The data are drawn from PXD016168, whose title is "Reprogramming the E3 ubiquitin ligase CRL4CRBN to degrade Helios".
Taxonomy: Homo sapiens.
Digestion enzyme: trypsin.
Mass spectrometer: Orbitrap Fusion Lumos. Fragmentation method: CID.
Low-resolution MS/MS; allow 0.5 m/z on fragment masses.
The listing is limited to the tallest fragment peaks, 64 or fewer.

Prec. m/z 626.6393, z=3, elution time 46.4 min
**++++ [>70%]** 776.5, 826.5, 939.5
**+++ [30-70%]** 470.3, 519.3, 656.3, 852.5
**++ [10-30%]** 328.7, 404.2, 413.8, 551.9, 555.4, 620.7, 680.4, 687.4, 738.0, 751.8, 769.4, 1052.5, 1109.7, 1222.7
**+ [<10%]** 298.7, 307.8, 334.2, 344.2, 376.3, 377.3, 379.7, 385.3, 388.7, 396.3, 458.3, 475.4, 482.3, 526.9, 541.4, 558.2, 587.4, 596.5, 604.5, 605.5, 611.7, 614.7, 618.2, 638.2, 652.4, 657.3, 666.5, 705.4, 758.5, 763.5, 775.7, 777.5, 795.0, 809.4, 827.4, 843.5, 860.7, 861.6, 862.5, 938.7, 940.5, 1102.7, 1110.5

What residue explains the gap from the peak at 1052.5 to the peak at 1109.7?
They sit 57.2 apart, and that matches glycine (G) (residue mass 57.0).

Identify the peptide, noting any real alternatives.
#1 [TMT6plex]-EVC[Carbamidomethyl]SAYLGLHDNDR | secure, 99%

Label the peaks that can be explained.
  404.2 y(3)
  519.3 y(4)
  656.3 y(5)
  328.7 y(5)(2+)
  769.4 y(6)
  385.3 y(6)(2+)
  826.5 y(7)
  413.8 y(7)(2+)
  470.3 y(8)(2+)
  1102.7 y(9)
  551.9 y(9)(2+)
  587.4 y(10)(2+)
  458.3 b(2)
  705.4 b(4)
  776.5 b(5)
  1052.5 b(7)
  526.9 b(7)(2+)
  1109.7 b(8)
  555.4 b(8)(2+)
  1222.7 b(9)
  680.4 b(10)(2+)
  738.0 b(11)(2+)
  795.0 b(12)(2+)
  852.5 b(13)(2+)
  809.4 y(7)-NH3
  687.4 b(4)-H2O
  758.5 b(5)-H2O
  843.5 b(13)-H2O(2+)
  939.5 y(8) or b(6)
  620.7 parent-H2O(3+)
  657.3 y(5) M+1
  777.5 b(5) M+1
  827.4 y(7) M+1
  1110.5 b(8) M+1